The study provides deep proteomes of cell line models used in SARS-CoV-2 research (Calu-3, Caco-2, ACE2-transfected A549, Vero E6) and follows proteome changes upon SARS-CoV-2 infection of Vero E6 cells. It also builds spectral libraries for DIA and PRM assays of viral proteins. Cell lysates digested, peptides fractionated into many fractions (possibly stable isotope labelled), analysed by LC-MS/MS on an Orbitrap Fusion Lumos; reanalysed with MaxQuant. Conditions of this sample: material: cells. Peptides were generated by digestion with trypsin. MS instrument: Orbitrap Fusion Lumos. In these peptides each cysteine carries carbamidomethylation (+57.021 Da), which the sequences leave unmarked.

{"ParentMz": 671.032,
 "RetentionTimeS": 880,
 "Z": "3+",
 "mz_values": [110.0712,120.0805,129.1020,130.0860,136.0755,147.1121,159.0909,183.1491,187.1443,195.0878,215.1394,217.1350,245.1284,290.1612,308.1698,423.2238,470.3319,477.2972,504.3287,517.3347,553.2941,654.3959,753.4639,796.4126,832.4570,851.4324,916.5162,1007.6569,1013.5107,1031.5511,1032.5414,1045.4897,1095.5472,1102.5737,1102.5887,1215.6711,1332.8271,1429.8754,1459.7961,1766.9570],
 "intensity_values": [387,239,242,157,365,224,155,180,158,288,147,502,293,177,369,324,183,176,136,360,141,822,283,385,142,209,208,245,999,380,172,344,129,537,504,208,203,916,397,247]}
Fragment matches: y1 147.1121, y5 517.3347, y6 654.3959, y7 753.4639, y8 916.5162, y9 1031.5511, y10 1102.5887, y11 1215.6711, y13 1459.7961, y16 1766.9570, b2 245.1284, b7 796.4126, y1-H2O 129.1020, y1-NH3 130.0860, a2 217.1350, int HG 195.0878, int HGI 308.1698, imm. H 110.0712, imm. F 120.0805, imm. Y 136.0755
First choice: FPHGIPFLADYVHSLGLK
P(correct): 0.99
Modifications: none; Molecular formula: C98H143N23O23; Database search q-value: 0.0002; Measured neutral mass: 2010.074 Da